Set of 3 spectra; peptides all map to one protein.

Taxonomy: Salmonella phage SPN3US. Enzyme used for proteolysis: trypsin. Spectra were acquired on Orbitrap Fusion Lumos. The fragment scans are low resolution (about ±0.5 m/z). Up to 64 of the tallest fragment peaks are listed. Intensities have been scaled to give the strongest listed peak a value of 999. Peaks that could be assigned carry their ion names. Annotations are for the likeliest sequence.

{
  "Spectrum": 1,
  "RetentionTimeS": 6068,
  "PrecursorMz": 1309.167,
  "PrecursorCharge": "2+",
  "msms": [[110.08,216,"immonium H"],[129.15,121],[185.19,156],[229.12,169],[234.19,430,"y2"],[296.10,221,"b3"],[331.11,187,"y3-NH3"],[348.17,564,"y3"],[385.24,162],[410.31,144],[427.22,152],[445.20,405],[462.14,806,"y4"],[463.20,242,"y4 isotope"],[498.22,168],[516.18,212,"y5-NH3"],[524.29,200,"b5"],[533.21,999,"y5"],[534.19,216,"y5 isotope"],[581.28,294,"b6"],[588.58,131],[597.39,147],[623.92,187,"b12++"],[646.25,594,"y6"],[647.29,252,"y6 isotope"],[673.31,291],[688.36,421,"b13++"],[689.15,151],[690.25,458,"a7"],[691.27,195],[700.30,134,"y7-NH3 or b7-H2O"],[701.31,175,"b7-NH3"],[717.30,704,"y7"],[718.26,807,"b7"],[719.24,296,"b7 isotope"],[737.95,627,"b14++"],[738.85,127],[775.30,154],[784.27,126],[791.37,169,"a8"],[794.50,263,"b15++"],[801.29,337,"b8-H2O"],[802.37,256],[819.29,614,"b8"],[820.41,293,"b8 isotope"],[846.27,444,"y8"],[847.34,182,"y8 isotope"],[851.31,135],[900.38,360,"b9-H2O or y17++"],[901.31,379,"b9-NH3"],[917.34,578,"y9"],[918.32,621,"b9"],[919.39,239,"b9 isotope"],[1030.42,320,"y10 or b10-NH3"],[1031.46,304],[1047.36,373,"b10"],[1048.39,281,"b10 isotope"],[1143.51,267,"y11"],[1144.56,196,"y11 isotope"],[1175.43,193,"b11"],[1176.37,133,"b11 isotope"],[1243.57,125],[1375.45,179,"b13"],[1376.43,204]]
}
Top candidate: (-17.03)-QALNNGHTVEQAEVLLAEALANNSK, probability 0.99

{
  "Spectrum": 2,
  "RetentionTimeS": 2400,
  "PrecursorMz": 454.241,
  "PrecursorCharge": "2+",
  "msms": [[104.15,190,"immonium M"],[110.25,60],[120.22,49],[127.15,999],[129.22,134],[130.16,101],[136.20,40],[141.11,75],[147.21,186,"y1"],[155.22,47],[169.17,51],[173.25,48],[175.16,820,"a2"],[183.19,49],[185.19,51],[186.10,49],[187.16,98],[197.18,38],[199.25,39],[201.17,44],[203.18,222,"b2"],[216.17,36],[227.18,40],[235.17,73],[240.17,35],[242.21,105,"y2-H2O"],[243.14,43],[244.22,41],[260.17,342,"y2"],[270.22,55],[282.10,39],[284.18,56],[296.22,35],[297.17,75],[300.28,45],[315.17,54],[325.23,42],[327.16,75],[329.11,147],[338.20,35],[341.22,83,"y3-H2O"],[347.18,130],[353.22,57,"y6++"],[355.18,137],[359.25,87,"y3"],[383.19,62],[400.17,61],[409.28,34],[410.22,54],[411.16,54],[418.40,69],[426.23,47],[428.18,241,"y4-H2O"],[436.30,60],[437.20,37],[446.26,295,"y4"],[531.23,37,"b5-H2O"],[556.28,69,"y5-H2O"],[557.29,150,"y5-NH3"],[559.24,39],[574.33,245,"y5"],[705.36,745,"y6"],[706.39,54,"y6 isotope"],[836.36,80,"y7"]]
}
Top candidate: AMMQSVLK, probability 0.99

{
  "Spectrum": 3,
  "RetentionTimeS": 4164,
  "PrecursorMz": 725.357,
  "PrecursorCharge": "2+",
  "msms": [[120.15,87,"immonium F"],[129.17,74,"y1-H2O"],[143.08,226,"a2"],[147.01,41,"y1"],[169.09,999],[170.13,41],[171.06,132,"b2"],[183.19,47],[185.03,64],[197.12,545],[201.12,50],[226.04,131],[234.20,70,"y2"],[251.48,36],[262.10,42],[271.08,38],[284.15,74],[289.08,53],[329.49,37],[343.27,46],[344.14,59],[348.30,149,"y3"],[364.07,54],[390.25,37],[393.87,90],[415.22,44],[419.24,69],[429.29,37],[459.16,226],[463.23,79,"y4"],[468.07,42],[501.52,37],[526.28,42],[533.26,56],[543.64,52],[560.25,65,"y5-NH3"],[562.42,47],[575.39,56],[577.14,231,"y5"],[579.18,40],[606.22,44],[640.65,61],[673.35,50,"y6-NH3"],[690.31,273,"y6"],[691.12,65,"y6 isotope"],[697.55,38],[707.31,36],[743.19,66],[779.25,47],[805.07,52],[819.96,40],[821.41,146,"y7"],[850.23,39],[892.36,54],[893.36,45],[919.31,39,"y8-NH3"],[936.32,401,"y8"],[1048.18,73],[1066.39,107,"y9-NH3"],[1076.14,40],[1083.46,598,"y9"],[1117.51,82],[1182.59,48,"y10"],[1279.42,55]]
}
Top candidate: AVPVFDMLNDNSK, probability 0.99

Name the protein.
Uncharacterized protein (SPN3US_0038, G5DED1).

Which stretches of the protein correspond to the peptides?
AMMQSVLK (22-29), AVPVFDMLNDNSK (97-109), QALNNGHTVEQAEVLLAEALANNSK (159-183).

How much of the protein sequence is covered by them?
They cover 46 of 206 residues (22%).